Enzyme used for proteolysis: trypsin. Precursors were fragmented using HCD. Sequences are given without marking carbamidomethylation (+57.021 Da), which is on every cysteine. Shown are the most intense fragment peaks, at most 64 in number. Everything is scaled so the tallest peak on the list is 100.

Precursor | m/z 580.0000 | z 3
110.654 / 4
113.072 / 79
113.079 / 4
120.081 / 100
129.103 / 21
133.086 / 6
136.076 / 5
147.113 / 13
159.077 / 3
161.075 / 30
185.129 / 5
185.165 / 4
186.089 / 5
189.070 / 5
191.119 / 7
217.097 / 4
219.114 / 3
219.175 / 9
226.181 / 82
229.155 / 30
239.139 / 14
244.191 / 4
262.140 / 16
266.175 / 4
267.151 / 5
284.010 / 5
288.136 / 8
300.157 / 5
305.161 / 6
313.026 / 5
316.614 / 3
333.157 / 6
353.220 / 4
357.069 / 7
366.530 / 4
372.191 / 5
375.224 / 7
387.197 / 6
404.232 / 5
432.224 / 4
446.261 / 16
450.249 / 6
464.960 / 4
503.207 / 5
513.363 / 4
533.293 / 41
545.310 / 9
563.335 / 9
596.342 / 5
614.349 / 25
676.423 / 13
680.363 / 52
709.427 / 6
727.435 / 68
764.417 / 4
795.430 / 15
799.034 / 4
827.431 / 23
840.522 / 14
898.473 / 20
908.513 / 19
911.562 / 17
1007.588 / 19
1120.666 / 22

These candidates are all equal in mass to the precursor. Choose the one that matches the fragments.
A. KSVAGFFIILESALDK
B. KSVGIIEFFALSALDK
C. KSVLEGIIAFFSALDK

Best fit: C
b and y ions matched to peaks: 6 for A, 7 for B and 13 for C.

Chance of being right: 0.99
Fragment annotation: 120.08 F immonium, 727.44 b7, 680.36 y6, 533.29 y5, 614.35 b6, 827.43 y7, 129.10 y1-H2O, 898.47 y8, 911.56 b9, 262.14 y2, 446.26 y4, 840.52 b8, 147.11 y1, 375.22 y3, 191.12 internal AF-CO, 709.43 b7-H2O, 267.15 y5^2, 300.16 internal LEG, 596.34 b6-H2O, 185.13 internal IA, 219.11 internal AF, 159.08 internal SA